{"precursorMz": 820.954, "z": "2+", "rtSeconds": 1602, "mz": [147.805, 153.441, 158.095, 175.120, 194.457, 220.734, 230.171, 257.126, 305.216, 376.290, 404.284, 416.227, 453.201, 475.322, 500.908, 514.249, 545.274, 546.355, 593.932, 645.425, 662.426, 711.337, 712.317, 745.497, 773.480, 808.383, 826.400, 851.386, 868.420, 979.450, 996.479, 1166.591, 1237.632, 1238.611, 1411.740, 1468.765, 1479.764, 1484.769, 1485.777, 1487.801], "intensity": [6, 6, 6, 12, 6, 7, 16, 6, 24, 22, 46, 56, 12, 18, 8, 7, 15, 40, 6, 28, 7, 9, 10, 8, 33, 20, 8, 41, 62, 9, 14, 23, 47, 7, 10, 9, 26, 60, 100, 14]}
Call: (tmtpro)-VAAVQPPEEGPSR, confident
Modified residues: a TMTpro tag on the N-terminus; Elemental formula: C65[13C]7H118N18[15N]2O23; Theoretical neutral mass: 1639.8854 Da; From protein: Eukaryotic translation initiation factor 4B (Eif4b, Q8BGD9)
Interpreted peaks: 158.095: y1-NH3+; 175.120: y1+; 305.216: intact tag; 376.290: a1+; 404.284: b1+; 416.227: y4+; 453.201: internal PPEE; 475.322: b2+; 545.274: y5+; 546.355: b3+; 645.425: b4+; 745.497: a5+; 773.480: b5+; 851.386: y8-NH3+; 868.420: y8+; 979.450: y9-NH3+; 996.479: y9+; 1166.591: y11+; 1237.632: y12+

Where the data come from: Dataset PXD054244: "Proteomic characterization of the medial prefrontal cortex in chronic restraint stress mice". The sample derives from Mus musculus. Sample details: material: medial prefrontal cortex. Proteins were cut into peptides with trypsin. Acquisition instrument: Orbitrap Fusion Lumos.